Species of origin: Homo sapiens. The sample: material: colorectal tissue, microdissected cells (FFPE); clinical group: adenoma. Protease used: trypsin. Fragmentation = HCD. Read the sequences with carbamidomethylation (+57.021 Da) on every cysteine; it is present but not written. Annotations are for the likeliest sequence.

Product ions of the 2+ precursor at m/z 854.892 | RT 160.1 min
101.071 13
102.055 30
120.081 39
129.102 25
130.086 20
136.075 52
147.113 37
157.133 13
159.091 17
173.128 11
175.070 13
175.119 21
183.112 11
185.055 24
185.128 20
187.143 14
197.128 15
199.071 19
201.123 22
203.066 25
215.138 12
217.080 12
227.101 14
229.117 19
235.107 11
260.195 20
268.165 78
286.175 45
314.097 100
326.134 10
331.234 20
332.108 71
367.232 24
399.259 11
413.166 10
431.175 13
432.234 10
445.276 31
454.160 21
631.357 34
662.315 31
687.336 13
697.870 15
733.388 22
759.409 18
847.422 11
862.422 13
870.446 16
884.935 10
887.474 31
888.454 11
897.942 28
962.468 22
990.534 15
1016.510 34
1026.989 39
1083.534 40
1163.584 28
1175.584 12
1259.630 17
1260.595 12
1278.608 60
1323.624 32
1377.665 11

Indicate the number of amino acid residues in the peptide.
Number of residues: 14.

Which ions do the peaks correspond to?
101.071 is immonium Q, 102.055 is immonium E, 120.081 is immonium F, 129.102 is y1-H2O, 130.086 is y1-NH3, 147.113 is y1, 157.133 is int(AL-CO), 159.091 is immonium W, 175.070 is a2, 185.055 is b2-H2O, 185.128 is int(AL), 199.071 is int(SE-H2O), 201.123 is int(EV-CO), 203.066 is b2, 217.080 is int(SE), 229.117 is int(EV), 260.195 is y2, 314.097 is b3-H2O, 331.234 is y3, 332.108 is b3, 413.166 is b4-H2O, 431.175 is b4, 445.276 is y4, 631.357 is y5, 759.409 is y6, 870.446 is y7-NH3, 887.474 is y7, 1016.510 is y8, 1163.584 is y9, 1260.595 is y10-H2O, 1278.608 is y10, 1377.665 is y11

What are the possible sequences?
{"DSEVDFEQQWNALK": "confident"}

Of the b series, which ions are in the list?
b2, b3 and b4.

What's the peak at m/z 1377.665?
That peak, m/z 1377.665, is y11: the last 11 residues (VDFEQQWNALK), charge 1+.

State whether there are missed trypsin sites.
None.